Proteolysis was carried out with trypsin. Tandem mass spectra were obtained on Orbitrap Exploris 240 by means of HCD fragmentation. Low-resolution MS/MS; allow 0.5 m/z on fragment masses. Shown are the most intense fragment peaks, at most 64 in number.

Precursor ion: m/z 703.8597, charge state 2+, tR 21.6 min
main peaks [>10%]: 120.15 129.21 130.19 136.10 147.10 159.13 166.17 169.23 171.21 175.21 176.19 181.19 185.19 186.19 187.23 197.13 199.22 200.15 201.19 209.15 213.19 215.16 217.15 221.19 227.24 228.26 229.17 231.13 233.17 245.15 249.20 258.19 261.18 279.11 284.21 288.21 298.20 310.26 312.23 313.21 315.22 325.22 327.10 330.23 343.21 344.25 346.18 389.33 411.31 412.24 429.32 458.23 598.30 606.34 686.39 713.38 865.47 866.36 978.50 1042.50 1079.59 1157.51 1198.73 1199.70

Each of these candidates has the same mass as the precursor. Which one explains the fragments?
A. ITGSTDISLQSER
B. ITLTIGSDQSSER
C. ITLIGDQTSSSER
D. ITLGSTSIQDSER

B
Matched b and y ion counts: 2 for A, 8 for B, 3 for C and 3 for D.

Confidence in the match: 99%
Peak annotations: y1 (175.21), y5 (606.34), y8 (865.47), y9 (978.50), y10 (1079.59), b2 (215.16), b4 (429.32), b7 (686.39), b2-H2O (197.13), b3-H2O (310.26), b4-H2O (411.31), a2 (187.23), y8 M+1 (866.36)